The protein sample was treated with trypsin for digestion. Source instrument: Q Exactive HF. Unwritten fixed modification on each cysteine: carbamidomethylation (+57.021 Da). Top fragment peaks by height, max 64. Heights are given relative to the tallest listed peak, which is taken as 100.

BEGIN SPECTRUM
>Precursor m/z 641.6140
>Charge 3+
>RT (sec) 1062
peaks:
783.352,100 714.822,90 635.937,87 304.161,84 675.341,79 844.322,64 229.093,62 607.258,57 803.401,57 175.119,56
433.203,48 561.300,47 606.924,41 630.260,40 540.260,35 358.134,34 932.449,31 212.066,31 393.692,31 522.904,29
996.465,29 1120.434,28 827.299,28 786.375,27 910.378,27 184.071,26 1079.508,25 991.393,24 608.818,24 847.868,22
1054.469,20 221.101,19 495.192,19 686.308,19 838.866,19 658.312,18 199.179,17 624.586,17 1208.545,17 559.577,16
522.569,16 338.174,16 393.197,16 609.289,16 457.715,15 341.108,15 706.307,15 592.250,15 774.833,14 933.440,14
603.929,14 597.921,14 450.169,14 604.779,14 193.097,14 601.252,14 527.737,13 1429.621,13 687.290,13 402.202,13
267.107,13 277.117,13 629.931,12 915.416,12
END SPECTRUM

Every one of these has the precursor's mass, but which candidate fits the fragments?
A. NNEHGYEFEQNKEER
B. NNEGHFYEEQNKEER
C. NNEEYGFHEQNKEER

(A)
Matching b and y ions: 23 for A, 16 for B and 15 for C.

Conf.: 99%
Fragment assignments: 175.119 y1; 212.066 b2-NH3; 229.093 b2; 267.107 int(EH); 277.117 int(EF); 304.161 y2; 338.174 y5++; 341.108 b3-NH3; 358.134 b3; 393.197 y6-H2O++; 393.692 y6-NH3++; 402.202 y6++; 433.203 y3; 457.715 y7-H2O++; 495.192 b4; 522.569 y12+++; 522.904 y12+++ M+1; 540.260 y8++; 561.300 y4; 604.779 y9++; 635.937 prec-NH3+++; 658.312 y5-NH3; 675.341 y5; 686.308 y10++; 706.307 y11-NH3++; 714.822 y11++; 774.833 y12-NH3++; 783.352 y12++; 786.375 y6-NH3; 803.401 y6; 827.299 b7-NH3; 838.866 y13-H2O++; 844.322 b7; 847.868 y13++; 915.416 y7-NH3; 932.449 y7; 991.393 b8; 1079.508 y8; 1120.434 b9; 1208.545 y9